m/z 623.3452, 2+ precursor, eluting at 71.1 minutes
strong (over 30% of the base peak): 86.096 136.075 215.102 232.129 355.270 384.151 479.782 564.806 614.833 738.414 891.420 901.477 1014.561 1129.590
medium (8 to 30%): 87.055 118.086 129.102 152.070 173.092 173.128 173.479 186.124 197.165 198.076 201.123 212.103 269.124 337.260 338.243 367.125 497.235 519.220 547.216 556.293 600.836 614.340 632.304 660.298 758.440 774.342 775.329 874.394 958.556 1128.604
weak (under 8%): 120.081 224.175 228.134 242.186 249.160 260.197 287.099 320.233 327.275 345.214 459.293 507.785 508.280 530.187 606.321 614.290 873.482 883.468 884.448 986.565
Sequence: KLLPNGDYLNV
Probability correct: 99%
Not ruled out: none close
Modifications: none | Chemical formula: C57H92N14O17 | Theoretical neutral mass: 1244.6765 Da | Precursor mass error: -0.5 ppm | Protein: Insulin receptor substrate 2 (IRS2, Q9Y4H2) | Protein positions: 759-769 | Species: Homo sapiens | Measured neutral mass: 1244.676 Da
What each peak is:
  86.096 immonium L/I
  87.055 immonium N
  118.086 y1
  136.075 immonium Y
  212.103 internal PN
  215.102 y2-NH3
  224.175 b2-H2O
  228.134 internal LN
  232.129 y2
  242.186 b2
  269.124 internal PNG
  287.099 internal NGD
  327.275 a3
  337.260 b3-H2O
  338.243 b3-NH3
  345.214 y3
  355.270 b3
  384.151 internal PNGD
  507.785 b9++
  508.280 y4
  547.216 internal PNGDY
  556.293 b10-NH3++
  564.806 b10++
  614.340 parent-H2O++
  614.833 parent-NH3++
  660.298 internal PNGDYL
  738.414 b7
  873.482 a8
  874.394 y8-NH3
  883.468 b8-H2O
  884.448 b8-NH3
  891.420 y8
  901.477 b8
  986.565 a9
  1014.561 b9
  1128.604 b10

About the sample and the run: In terms of species, the sample is from Homo sapiens. Sample conditions: run type: fraction series; strain: SK-N-MC expressing HLA-A*02:01; material: cells; health: Ewing sarcoma; treatment: interferon gamma; dose: 100 IU/mL; time: 24 h; extract: HLA class I peptides (bb7.2 immunoprecipitation); fraction: 2. Data were acquired on peptides that had not been treated with a protease. Instrument used: Orbitrap Fusion. Fragmentation used: HCD.